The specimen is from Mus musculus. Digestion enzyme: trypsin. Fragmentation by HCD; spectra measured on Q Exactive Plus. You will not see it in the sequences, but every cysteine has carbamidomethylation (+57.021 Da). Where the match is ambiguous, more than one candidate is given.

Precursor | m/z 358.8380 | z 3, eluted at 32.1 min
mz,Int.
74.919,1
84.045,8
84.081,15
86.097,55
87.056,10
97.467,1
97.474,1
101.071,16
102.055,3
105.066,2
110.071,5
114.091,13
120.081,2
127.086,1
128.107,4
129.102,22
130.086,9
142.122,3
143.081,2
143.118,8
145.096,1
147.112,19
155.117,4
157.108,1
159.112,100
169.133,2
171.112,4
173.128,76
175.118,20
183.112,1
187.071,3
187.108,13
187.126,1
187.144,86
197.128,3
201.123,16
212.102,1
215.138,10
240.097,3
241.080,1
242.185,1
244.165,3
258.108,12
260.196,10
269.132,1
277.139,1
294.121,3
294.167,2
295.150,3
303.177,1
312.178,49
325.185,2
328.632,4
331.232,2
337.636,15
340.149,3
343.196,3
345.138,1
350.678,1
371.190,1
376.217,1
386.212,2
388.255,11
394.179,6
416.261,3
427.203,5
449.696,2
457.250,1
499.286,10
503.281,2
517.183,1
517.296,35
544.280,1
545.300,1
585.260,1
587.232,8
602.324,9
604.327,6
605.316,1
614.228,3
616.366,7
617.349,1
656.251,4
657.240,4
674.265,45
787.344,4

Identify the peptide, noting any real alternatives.
#1 SVTLSCDHR - almost certain

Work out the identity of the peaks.
imm(L/I) (86.097) | imm(H) (110.071) | y1-H2O+ (157.108) | a2+ (159.112) | int(VT-CO) (173.128) | y1+ (175.118) | int(VT-H2O) (183.112) | b2+ (187.108) | int(TL-CO) (187.144) | int(TL-H2O) (197.128) | int(VT) (201.123) | int(TL) (215.138) | y4++ (294.121) | y2-H2O+ (294.167) | y2-NH3+ (295.150) | y2+ (312.178) | y5-H2O++ (328.632) | y5++ (337.636) | y6++ (394.179) | y3+ (427.203) | y4+ (587.232) | y5-H2O+ (656.251) | y5-NH3+ (657.240) | y5+ (674.265) | y6+ (787.344)

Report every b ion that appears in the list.
b2.

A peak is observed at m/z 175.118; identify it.
m/z 175.118 represents y1+, namely the last residue (R), charge 1+.

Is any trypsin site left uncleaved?
No site was missed.

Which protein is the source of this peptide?
Dihydrolipoyllysine-residue acetyltransferase component of pyruvate dehydrogenase complex, mitochondrial (Dlat, Q8BMF4), residues 608 to 616.